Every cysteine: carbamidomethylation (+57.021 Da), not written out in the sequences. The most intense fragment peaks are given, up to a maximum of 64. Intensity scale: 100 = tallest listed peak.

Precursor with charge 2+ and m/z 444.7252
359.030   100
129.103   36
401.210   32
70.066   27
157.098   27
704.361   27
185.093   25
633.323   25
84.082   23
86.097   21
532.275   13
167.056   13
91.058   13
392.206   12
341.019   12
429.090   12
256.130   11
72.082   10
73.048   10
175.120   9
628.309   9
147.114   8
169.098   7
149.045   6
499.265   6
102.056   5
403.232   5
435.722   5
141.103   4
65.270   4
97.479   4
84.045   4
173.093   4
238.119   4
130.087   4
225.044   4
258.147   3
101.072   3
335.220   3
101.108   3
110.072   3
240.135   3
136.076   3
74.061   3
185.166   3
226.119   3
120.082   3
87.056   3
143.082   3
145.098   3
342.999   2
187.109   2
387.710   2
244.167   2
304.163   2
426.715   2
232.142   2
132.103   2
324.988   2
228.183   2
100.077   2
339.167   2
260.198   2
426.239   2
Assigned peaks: y1 +R at 175.120 | y2 +E at 304.163 | y3 +V at 403.232 | y4 +E at 532.275 | y5 +T at 633.323 | y6 +A at 704.361 | y7^2+ +P at 401.210 | b2 +SP at 185.093 | b3 +A at 256.130 | y7-H2O^2+ at 392.206 | b3-H2O at 238.119 | b4-H2O at 339.167 | a2 at 157.098 | precursor-H2O^2+ at 435.722 | immonium P at 70.066 | immonium V at 72.082 | immonium T at 74.061 | immonium E-H2O at 84.045 | immonium E at 102.056
Call: SPATEVER
Reliability: 99%
Elemental formula: C36H61N11O15 | Calculated mass: 887.4349 Da | Error: +1.1 ppm | Bonds covered: 7 of 7 | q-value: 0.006 | Precursor neutral mass: 887.436 Da

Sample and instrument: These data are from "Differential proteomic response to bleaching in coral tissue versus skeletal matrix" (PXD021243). Recorded for this sample: organism: Montipora capitata; material: skeletal matrix; treatment: non-bleached. Proteolytic enzyme: trypsin. Instrument: Q Exactive, HCD.